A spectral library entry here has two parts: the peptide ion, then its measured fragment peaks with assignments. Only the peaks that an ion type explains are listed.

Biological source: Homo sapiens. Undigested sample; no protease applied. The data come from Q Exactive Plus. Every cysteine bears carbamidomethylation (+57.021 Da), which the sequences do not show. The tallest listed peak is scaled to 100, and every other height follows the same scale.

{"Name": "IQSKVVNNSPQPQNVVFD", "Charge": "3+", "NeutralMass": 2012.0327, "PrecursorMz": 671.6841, "mz": [120.080, 134.043, 214.117, 216.134, 219.150, 226.118, 242.148, 247.143, 281.113, 329.182, 340.160, 380.182, 439.231, 451.228, 457.274, 485.769, 538.297, 556.346, 565.272, 655.413, 664.340, 685.362, 759.395, 769.459, 818.412, 857.967, 952.522, 970.533, 1178.622, 1195.642, 1420.754, 1534.807, 1616.846, 1633.867, 1715.914, 1732.936], "abundance": [51, 3, 4, 4, 9, 22, 10, 12, 100, 4, 35, 10, 28, 4, 4, 5, 17, 11, 5, 14, 18, 3, 5, 6, 18, 7, 8, 24, 7, 66, 6, 28, 19, 21, 28, 54], "assignment": ["imm. F", "y1+", "int VN", "int SK", "int VF-CO", "int PQ", "b2+", "int VF", "y2+", "b3+", "int PQN", "y3+", "int PQNV", "int PQPQ", "b4+", "b9++", "int PQNVV", "b5+", "int PQPQN", "b6+", "int PQPQNV", "int PQNVVF", "b14-NH3++", "b7+", "y7+", "b16-H2O++", "b9-H2O+", "b9+", "b11-NH3+", "b11+", "b13+", "b14+", "b15-NH3+", "b15+", "b16-NH3+", "b16+"]}
Estimated confidence: very high, 99%

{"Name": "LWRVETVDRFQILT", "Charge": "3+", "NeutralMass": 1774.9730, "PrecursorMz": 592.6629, "mz": [120.064, 120.081, 159.090, 215.135, 233.149, 272.174, 300.174, 328.220, 393.214, 439.242, 456.265, 457.263, 586.656, 587.000, 651.844, 684.376, 785.430, 892.500, 991.551, 999.525, 1155.620, 1285.678, 1320.728, 1412.743, 1430.753, 1543.836, 1628.927, 1656.917], "abundance": [11, 2, 2, 6, 6, 2, 4, 2, 2, 2, 2, 1, 13, 11, 3, 3, 3, 3, 2, 8, 3, 3, 2, 3, 69, 100, 14, 57], "assignment": ["y1+", "imm. F", "imm. W", "y2-H2O+", "y2+", "a2+", "b2+", "y3-H2O+", "b6++", "b3-NH3+", "b3+", "y4-NH3+", "precursor-H2O+++", "precursor-NH3+++", "b10++", "b5+", "b6+", "y7+", "y8+", "b8+", "b9+", "b10-NH3+", "y11+", "b11-H2O+", "b11+", "b12+", "a13+", "b13+"]}
Estimated confidence: very high, 99%

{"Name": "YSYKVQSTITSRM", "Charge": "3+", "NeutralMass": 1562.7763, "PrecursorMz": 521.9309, "mz": [136.075, 223.108, 251.103, 304.166, 379.198, 391.237, 393.196, 396.155, 478.268, 494.239, 515.931, 519.296, 589.306, 607.320, 708.372, 777.383, 795.403, 838.416, 856.428, 905.448, 923.449, 939.457, 957.473, 1022.529, 1052.548, 1150.619, 1295.668, 1313.693, 1382.714, 1400.720], "abundance": [43, 20, 14, 3, 4, 4, 12, 3, 8, 100, 4, 3, 4, 52, 20, 4, 38, 3, 4, 5, 17, 11, 4, 19, 5, 11, 5, 31, 7, 40], "assignment": ["imm. Y", "a2+", "b2+", "y5++", "int SYK", "int YKV", "y3+", "b3-H2O+", "int SYKV", "y4+", "precursor-H2O+++", "int YKVQ", "y5-H2O+", "y5+", "y6+", "y7-H2O+", "y7+", "b7-H2O+", "b7+", "y8-H2O+", "y8+", "b8-H2O+", "b8+", "y9+", "b9-H2O+", "y10+", "y11-H2O+", "y11+", "y12-H2O+", "y12+"]}
Estimated confidence: very high, 99%